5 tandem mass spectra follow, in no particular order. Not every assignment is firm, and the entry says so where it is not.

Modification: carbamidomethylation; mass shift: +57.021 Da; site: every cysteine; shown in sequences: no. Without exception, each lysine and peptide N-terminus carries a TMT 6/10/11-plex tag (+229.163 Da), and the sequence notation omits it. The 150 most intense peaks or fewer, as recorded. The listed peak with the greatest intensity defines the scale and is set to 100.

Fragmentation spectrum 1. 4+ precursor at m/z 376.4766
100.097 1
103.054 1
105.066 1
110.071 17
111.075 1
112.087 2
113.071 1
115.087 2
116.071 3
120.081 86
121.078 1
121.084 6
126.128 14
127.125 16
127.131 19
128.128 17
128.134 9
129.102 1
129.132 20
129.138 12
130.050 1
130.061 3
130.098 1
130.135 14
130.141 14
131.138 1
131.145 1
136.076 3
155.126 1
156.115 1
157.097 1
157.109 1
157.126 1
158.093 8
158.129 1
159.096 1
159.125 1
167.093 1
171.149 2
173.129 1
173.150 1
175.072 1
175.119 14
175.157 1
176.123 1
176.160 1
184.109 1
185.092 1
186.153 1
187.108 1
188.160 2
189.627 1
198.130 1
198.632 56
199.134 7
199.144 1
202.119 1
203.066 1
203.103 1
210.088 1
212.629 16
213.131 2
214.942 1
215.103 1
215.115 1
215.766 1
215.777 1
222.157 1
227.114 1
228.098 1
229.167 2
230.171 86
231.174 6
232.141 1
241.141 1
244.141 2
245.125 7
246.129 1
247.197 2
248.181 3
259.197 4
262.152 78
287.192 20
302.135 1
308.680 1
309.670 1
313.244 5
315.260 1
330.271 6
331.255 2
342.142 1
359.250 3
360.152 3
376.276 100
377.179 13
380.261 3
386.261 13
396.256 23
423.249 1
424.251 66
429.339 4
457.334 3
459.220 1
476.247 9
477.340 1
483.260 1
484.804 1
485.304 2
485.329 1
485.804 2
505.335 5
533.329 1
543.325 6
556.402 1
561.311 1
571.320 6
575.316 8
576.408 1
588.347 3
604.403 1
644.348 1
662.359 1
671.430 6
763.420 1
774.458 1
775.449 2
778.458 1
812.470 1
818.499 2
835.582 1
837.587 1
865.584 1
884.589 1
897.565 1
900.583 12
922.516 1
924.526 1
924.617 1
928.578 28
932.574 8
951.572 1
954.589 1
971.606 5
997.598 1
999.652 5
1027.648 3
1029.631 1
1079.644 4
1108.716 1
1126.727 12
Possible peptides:
  GHFKVVDSR 0.99
Residues whose order the peaks leave open: V6-D7
Annotated peaks: 175.119: y(1)+ +R, 262.152: y(2)+ +S, 476.247: y(4)+ +VD, 575.316: y(5)+ +V, 932.574: y(6)+ +K, 1079.644: y(7)+ +F, 287.192: b(1)+ +G, 424.251: b(2)+ +H, 212.629: b(2)++, 571.320: b(3)+ +F, 928.578: b(4)+ +K, 1027.648: b(5)+ +V, 157.109: y(1)-H2O+, 158.093: y(1)-NH3+, 244.141: y(2)-H2O+, 245.125: y(2)-NH3+, 360.152: y(3)-NH3+, 459.220: y(4)-NH3+, 259.197: a(1)+, 396.256: a(2)+, 543.325: a(3)+, 900.583: a(4)+, 999.652: a(5)+, 171.149: int(VV-CO), 175.072: int(DS-CO), 187.108: int(VD-CO), 199.144: int(VV), 203.066: int(DS), 215.103: int(VD), 302.135: int(VDS), 429.339: int(KV-CO), 457.334: int(KV), 477.340: int(FK-CO), 505.335: int(FK), 556.402: int(KVV), 604.403: int(FKV), 671.430: int(KVVD), 110.071: imm(H), 112.087: imm(R-NH3), 120.081: imm(F), 230.171: tag ion, 126.128: reporter, 127.125: reporter, 127.131: reporter, 128.128: reporter, 128.134: reporter, 129.132: reporter, 129.138: reporter, 130.135: reporter, 130.141: reporter, 131.138: reporter, 131.145: reporter, 111.075: imm(H) isotope, 121.084: imm(F) isotope, 159.096: y(1)-NH3+ isotope, 176.123: y(1)+ isotope, 213.131: b(2)++ isotope, 231.174: tag ion isotope, 246.129: y(2)-NH3+ isotope

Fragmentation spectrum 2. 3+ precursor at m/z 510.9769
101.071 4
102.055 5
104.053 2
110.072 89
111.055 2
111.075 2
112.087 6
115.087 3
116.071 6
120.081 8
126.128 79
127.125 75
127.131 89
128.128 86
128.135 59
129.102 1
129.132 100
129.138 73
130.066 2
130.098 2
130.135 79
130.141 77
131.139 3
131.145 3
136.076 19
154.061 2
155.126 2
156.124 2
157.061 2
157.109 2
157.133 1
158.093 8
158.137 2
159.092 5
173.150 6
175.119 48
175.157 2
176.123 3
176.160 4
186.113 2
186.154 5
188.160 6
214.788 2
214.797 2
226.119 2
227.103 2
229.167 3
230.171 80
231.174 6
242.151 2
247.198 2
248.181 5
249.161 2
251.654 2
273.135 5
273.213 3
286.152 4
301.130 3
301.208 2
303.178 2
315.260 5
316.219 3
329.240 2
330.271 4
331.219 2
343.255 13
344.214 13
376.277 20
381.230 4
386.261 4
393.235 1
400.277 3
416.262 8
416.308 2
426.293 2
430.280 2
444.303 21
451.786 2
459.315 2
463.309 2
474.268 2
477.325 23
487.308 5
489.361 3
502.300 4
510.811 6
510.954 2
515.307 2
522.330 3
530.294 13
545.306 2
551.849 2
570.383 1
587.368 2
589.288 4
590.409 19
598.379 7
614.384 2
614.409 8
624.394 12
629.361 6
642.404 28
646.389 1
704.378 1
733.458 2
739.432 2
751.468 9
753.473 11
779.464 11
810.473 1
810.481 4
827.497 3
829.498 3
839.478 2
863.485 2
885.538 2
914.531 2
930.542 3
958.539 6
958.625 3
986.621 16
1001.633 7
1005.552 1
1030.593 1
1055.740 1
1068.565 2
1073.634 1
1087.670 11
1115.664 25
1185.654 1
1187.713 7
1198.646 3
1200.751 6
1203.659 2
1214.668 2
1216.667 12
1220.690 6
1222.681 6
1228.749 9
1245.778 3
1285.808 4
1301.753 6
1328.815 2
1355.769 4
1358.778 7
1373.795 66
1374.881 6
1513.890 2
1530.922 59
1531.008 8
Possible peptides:
  NWVKELQR 0.99
Residues whose order the peaks leave open: none
Annotated peaks: 175.119: y(1)+ +R, 303.178: y(2)+ +Q, 416.262: y(3)+ +L, 545.306: y(4)+ +E, 451.786: y(5)++ +K, 1001.633: y(6)+ +V, 1187.713: y(7)+ +W, 344.214: b(1)+ +N, 530.294: b(2)+ +W, 629.361: b(3)+ +V, 986.621: b(4)+ +K, 1115.664: b(5)+ +E, 1228.749: b(6)+ +L, 157.109: y(1)-H2O+, 158.093: y(1)-NH3+, 286.152: y(2)-NH3+, 885.538: y(5)-NH3+, 316.219: a(1)+, 502.300: a(2)+, 958.625: a(4)+, 1087.670: a(5)+, 1200.751: a(6)+, 1530.922: prec+, 101.071: imm(Q), 102.055: imm(E), 112.087: imm(R-NH3), 159.092: imm(W), 230.171: tag ion, 126.128: reporter, 127.125: reporter, 127.131: reporter, 128.128: reporter, 128.135: reporter, 129.132: reporter, 129.138: reporter, 130.135: reporter, 130.141: reporter, 131.139: reporter, 131.145: reporter, 176.123: y(1)+ isotope, 231.174: tag ion isotope

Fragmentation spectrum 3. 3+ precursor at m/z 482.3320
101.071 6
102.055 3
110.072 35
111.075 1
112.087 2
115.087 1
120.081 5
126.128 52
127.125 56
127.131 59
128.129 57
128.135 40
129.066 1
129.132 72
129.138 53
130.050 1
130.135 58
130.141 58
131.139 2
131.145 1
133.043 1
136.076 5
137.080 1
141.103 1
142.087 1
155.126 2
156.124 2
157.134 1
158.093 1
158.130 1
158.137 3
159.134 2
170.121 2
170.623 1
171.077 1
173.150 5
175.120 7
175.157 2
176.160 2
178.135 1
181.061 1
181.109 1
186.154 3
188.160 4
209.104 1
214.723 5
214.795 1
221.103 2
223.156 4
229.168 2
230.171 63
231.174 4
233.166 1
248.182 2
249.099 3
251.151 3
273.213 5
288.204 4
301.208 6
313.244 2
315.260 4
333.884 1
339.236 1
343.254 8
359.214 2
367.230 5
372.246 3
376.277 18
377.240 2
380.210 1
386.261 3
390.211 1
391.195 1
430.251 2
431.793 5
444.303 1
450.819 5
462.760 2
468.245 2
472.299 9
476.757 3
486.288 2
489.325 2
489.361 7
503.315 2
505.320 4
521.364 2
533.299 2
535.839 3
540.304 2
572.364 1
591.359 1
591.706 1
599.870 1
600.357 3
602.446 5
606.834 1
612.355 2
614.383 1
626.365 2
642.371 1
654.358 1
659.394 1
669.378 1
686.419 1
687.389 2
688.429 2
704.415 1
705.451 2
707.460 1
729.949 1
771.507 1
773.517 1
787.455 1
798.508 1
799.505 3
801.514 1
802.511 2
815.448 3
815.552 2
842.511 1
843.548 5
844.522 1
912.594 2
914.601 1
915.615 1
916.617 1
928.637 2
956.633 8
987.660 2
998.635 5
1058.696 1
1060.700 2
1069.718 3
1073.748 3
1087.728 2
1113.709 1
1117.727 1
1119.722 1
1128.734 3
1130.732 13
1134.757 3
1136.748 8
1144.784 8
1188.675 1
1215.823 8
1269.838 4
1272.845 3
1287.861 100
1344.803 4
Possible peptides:
  AANKILK 0.80
  AANKLIK 0.10
Annotated peaks for the first candidate: 376.277: y(1)+ +K, 489.361: y(2)+ +L, 602.446: y(3)+ +I, 1073.748: y(5)+ +NK, 1144.784: y(6)+ +A, 301.208: b(1)+ +A, 372.246: b(2)+ +A, 486.288: b(3)+ +N, 843.548: b(4)+ +K, 956.633: b(5)+ +I, 1069.718: b(6)+ +L, 273.213: a(1)+, 815.552: a(4)+, 928.637: a(5)+, 230.171: tag ion, 126.128: reporter, 127.125: reporter, 127.131: reporter, 128.129: reporter, 128.135: reporter, 129.132: reporter, 129.138: reporter, 130.135: reporter, 130.141: reporter, 131.139: reporter, 131.145: reporter, 231.174: tag ion isotope

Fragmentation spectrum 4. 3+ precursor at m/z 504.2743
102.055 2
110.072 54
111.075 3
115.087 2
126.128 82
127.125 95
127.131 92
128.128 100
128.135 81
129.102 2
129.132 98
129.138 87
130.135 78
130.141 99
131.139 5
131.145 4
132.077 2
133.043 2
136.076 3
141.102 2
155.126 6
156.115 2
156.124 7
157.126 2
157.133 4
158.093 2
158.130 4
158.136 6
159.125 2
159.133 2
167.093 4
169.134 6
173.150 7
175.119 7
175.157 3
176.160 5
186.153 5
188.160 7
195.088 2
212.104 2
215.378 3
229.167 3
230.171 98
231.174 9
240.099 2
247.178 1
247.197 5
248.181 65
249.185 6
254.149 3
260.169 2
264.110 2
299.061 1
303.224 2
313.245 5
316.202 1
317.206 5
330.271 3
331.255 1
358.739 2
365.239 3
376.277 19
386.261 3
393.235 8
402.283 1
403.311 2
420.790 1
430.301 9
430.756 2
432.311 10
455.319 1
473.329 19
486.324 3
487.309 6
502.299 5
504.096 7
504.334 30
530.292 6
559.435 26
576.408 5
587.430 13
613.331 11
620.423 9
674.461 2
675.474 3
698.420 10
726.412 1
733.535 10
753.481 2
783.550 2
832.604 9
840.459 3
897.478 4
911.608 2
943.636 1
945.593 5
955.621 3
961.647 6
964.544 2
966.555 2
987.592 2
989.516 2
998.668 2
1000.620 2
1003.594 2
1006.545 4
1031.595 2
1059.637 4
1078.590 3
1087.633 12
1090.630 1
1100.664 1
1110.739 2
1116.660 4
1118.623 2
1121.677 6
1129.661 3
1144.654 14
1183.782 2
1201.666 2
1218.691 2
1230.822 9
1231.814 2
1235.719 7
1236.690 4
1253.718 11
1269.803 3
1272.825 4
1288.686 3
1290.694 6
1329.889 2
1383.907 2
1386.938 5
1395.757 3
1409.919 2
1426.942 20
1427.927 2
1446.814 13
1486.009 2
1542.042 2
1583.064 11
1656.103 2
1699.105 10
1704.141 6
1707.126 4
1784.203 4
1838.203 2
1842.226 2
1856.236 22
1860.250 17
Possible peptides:
  KEWESM[Oxidation]AR 0.90
Residues whose order the peaks leave open: W3-E4, M6-A7
Annotated peaks: 175.119: y(1)+ +R, 587.430: b(1)+ +K, 358.739: b(2)++ +E, 1031.595: b(4)+ +WE, 1118.623: b(5)+ +S, 158.093: y(1)-NH3+, 1201.666: b(6)-CH4SO+, 559.435: a(1)+, 1003.594: a(4)+, 1090.630: a(5)+, 102.055: imm(E), 230.171: tag ion, 126.128: reporter, 127.125: reporter, 127.131: reporter, 128.128: reporter, 128.135: reporter, 129.132: reporter, 129.138: reporter, 130.135: reporter, 130.141: reporter, 131.139: reporter, 131.145: reporter, 231.174: tag ion isotope

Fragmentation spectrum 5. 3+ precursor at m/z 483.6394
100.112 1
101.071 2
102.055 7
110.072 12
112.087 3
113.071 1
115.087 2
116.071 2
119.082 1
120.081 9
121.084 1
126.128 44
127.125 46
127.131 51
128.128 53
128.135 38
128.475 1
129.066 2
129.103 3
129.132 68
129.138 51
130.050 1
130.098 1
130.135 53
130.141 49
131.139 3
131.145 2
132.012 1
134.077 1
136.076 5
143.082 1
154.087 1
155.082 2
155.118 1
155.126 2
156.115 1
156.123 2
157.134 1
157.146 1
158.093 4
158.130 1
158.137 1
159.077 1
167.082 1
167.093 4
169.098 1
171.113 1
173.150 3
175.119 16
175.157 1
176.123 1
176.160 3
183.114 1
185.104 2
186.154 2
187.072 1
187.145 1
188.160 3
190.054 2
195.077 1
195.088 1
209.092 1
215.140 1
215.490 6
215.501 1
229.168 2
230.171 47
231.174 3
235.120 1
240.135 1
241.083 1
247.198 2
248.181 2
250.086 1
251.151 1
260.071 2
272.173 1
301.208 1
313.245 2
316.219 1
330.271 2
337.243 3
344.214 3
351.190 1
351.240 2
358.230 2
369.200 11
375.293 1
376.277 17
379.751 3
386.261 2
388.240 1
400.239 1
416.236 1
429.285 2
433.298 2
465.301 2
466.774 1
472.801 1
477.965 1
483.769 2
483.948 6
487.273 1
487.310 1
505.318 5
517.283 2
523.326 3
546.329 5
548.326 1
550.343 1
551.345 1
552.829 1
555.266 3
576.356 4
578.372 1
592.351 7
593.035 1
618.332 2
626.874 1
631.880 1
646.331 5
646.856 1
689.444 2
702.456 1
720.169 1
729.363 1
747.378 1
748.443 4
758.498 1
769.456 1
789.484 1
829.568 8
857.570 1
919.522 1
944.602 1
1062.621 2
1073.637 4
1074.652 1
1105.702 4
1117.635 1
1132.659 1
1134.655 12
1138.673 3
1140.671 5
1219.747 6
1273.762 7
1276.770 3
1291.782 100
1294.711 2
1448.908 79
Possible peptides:
  NKGVSEK 0.90
Residues whose order the peaks leave open: none
Annotated peaks: 376.277: y(1)+ +K, 505.318: y(2)+ +E, 592.351: y(3)+ +S, 748.443: y(5)+ +GV, 1105.702: y(6)+ +K, 344.214: b(1)+ +N, 351.240: b(2)++ +K, 758.498: b(3)+ +G, 379.751: b(3)++, 857.570: b(4)+ +V, 429.285: b(4)++, 944.602: b(5)+ +S, 472.801: b(5)++, 1073.637: b(6)+ +E, 487.310: y(2)-H2O+, 316.219: a(1)+, 829.568: a(4)+, 477.965: prec-NH3+++, 1448.908: prec+, 102.055: imm(E), 230.171: tag ion, 126.128: reporter, 127.125: reporter, 127.131: reporter, 128.128: reporter, 128.135: reporter, 129.132: reporter, 129.138: reporter, 130.135: reporter, 130.141: reporter, 131.139: reporter, 131.145: reporter, 231.174: tag ion isotope

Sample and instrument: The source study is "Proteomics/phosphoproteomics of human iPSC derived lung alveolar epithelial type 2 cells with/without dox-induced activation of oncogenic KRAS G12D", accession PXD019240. Sampled organism(s): Homo sapiens. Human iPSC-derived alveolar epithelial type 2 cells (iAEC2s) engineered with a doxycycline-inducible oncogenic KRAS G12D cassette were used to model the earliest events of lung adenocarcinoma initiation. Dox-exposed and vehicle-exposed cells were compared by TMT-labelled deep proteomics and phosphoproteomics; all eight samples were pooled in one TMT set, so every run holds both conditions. Proteins were subjected to digestion with trypsin. Run on Q Exactive HF-X. Fragment m/z values are singly charged equivalents where a charge could be assigned, and as recorded otherwise.